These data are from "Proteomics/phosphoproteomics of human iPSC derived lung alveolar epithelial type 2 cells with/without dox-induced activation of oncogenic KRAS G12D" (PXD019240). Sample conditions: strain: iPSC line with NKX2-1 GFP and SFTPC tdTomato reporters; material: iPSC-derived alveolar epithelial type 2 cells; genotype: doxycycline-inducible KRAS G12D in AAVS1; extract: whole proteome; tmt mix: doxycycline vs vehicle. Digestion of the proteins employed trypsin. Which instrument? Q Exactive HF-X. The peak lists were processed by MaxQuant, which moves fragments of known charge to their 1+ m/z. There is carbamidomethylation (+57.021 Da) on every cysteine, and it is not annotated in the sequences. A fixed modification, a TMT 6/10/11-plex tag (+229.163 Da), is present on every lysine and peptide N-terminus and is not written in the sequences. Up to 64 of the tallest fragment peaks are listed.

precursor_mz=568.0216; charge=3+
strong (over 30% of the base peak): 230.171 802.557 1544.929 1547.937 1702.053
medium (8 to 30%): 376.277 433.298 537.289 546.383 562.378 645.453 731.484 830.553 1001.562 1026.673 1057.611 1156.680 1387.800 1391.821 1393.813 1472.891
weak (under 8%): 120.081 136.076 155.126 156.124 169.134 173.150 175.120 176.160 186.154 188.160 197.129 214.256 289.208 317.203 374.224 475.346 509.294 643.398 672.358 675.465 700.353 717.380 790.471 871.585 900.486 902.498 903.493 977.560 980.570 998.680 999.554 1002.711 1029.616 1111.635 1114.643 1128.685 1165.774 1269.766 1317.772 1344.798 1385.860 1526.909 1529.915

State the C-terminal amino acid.
Residue: lysine (K).

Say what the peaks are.
precursor: 1702.053
cleaved tag: 230.171
y3: 546.383
y2: 433.298
b5: 1057.611
y1: 376.277
y4: 645.453
b6: 1156.680
b3: 537.289
a6: 1128.685
b1: 317.203
a5: 1029.616
b4: 700.353
y8: 1385.860
a3: 509.294
b7: 1269.766
y5: 1002.711
y6: 1165.774
b2: 374.224
imm Y: 136.076
a1: 289.208
a4: 672.358

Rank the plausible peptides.
SGYYKVLGK (0.99)

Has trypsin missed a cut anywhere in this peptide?
Cleavage was missed after K5, for a total of 1.

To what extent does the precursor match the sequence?
Compared with the calculated m/z (568.0217), the error amounts to -0.2 ppm.

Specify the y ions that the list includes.
y1, y2, y3, y4, y5, y6 and y8.